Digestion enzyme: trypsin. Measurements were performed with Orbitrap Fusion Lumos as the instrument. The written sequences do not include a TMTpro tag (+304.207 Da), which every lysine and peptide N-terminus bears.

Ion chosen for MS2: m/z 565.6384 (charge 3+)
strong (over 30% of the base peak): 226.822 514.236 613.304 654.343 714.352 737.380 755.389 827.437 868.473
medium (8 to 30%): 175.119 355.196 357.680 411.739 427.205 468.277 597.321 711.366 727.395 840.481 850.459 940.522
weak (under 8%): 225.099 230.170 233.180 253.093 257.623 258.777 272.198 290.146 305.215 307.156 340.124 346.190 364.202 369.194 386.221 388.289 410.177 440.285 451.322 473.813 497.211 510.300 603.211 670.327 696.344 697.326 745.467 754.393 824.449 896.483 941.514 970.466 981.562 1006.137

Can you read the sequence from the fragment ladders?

Precursor: m/z 565.6384; charge: 3+; neutral mass: 1693.893 Da.

We read the y series from the C-terminus, starting from water plus a proton (19.018):
y1 175.119: +156.101 = R
y2 290.146: +115.027 = D
y3 427.205: +137.059 = H
y4 514.236: +87.031 = S
y5 613.304: +99.068 = V
y6 714.352: +101.048 = T
y7 827.437: +113.085 = L/I
y8 940.522: +113.085 = L/I
From the last y ion to the intact peptide (MH+): 754.38 = a gap (residues unknown)

The b-ion series, read from the N-terminus, with a start of 1.007 (one proton):
b1 468.277: +467.270 = Y with the terminal +304.21
b2 597.321: +129.044 = E
b3 654.343: +57.022 = G
b4 755.389: +101.046 = T
b5 868.473: +113.084 = L/I
b6 981.562: +113.089 = L/I

The peptide that matches is YEGTIITVSHDR, with a calculated mass of 1693.896 Da. Telling L from I takes more than these masses.

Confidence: firm, 99%
Ion assignments: 175.119 (y_1), 290.146 (y_2), 427.205 (y_3), 514.236 (y_4), 257.623 (y_4(2+)), 613.304 (y_5), 307.156 (y_5(2+)), 714.352 (y_6), 357.680 (y_6(2+)), 827.437 (y_7), 940.522 (y_8), 468.277 (b_1), 597.321 (b_2), 654.343 (b_3), 755.389 (b_4), 868.473 (b_5), 981.562 (b_6), 410.177 (y_3-17), 497.211 (y_4-17), 696.344 (y_6-18), 697.326 (y_6-17), 737.380 (b_4-18), 850.459 (b_5-18), 440.285 (a_1), 727.395 (a_4), 840.481 (a_5), 225.099 (internal SH), 253.093 (internal HD), 340.124 (internal SHD), 305.215 (whole tag)